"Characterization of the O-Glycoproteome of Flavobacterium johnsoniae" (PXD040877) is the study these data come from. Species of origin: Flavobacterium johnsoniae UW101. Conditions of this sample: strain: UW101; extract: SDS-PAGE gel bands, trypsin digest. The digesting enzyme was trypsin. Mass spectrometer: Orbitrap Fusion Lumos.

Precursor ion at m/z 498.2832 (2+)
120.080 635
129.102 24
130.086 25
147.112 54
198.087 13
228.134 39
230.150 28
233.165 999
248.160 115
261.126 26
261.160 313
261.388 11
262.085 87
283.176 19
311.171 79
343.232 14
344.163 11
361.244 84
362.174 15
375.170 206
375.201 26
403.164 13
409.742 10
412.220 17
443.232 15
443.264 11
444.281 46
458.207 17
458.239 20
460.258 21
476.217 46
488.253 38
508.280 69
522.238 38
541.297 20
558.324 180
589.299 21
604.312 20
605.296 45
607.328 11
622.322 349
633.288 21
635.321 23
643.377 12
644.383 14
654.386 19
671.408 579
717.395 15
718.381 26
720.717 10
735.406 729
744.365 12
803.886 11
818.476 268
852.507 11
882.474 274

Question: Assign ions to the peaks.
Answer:
147.112: y1
248.160: y2
361.244: y3
508.280: y4
622.322: y5
735.406: y6
882.474: y7
261.160: b2
635.321: b5
129.102: y1-H2O
130.086: y1-NH3
230.150: y2-H2O
343.232: y3-H2O
444.281: y4-CH4SO
558.324: y5-CH4SO
604.312: y5-H2O
605.296: y5-NH3
671.408: y6-CH4SO
717.395: y6-H2O
718.381: y6-NH3
818.476: y7-CH4SO
233.165: a2
607.328: a5
228.134: int. IN
261.126: int. M[+15.9949]I
262.085: int. NM[+15.9949]
344.163: int. M[+15.9949]IT-H2O
362.174: int. M[+15.9949]IT
375.170: int. INM[+15.9949]
375.201: int. FIN
476.217: int. NM[+15.9949]IT
488.253: int. INM[+15.9949]I
522.238: int. FINM[+15.9949]
120.080: imm(F)

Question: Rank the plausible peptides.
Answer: LFINM[+15.9949]ITK
ID confidence: 99%

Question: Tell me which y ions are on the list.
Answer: y1, y2, y3, y4, y5, y6 and y7.

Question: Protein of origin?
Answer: PKD domain containing protein (Fjoh_0604, A5FMD4), residues 732 to 739.

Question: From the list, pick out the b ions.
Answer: b2 and b5.